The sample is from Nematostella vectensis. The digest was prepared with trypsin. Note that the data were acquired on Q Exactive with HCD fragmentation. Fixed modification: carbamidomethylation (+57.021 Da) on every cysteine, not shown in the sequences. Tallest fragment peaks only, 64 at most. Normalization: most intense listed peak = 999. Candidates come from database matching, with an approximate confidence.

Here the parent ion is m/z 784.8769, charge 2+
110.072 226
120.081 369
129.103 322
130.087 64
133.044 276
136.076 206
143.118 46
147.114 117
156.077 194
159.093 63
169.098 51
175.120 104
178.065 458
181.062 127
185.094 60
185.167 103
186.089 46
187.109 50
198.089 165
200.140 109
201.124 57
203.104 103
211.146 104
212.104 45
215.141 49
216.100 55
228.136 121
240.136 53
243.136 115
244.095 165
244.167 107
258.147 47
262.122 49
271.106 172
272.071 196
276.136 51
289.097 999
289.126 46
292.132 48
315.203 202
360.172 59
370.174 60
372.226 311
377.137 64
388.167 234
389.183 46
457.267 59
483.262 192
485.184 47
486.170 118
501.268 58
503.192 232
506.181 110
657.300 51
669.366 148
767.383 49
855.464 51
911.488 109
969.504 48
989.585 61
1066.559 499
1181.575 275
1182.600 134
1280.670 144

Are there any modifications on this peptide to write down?
None to report.

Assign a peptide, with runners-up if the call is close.
CQVDPNSVSVLVDH
Confidence in the match: near certain

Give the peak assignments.
imm H (110.072); a1 (133.044); y1 (156.077); SV-H2O internal (169.098); SV internal (187.109); QV-CO internal (200.140); PN internal (212.104); QV internal (228.136); y2 (271.106); b2-NH3 (272.071); b2 (289.097); a3 (360.172); y3 (370.174); b3 (388.167); y4 (483.262); b4-H2O (485.184); b4-NH3 (486.170); b4 (503.192); y6 (669.366); y8 (855.464); y9 (969.504); y10 (1066.559); y11 (1181.575); y12 (1280.670)

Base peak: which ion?
m/z 289.097 represents b2, namely the first 2 residues (CQ), charge 1+.

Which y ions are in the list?
y1, y2, y3, y4, y6, y8, y9, y10, y11 and y12.

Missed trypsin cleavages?
It has none.

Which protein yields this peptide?
Tight junction protein ZO-1 (NEMVEDRAFT_v1g242549, A7S398), residues 934 to 947.